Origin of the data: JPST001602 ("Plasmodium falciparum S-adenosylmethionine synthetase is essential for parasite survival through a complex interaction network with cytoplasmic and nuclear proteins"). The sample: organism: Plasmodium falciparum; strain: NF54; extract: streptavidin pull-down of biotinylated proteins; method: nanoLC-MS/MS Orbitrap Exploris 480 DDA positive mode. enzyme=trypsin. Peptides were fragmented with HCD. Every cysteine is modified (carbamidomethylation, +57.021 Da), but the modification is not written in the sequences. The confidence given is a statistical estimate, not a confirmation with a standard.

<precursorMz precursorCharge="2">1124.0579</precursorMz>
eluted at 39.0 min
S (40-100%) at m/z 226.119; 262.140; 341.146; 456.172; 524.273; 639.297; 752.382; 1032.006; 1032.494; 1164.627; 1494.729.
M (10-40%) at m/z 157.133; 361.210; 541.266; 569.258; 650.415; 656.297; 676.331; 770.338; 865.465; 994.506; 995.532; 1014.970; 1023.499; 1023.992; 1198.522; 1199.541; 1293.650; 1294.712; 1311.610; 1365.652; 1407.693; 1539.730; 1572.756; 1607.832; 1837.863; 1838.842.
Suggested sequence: AIPQDDLSNEGIEIIDYVDK
P(correct): 0.99
Mods: none
Elemental formula: C98H155N23O37
Monoisotopic mass: 2246.0954 Da
Error: +2.6 ppm
Share of listed intensity explained: 71%
Peptide ends: one end was not made by the enzyme
Explained peaks: 639.297 y(5) | 226.119 internal PQ | 1032.006 y(18)²⁺ | 1494.729 y(13) | 456.172 internal PQDD | 1164.627 y(10) | 341.146 internal PQD | 524.273 y(4) | 752.382 y(6) | 262.140 y(2) | 994.506 y(8) | 1023.992 y(18)-NH3²⁺ M+1 | 1407.693 y(12) | 1293.650 y(11) | 1837.863 y(16) | 865.465 y(7) | 1607.832 y(14) | 569.258 internal PQDDL | 157.133 a(2) | 361.210 y(3) | 1023.499 y(18)-NH3²⁺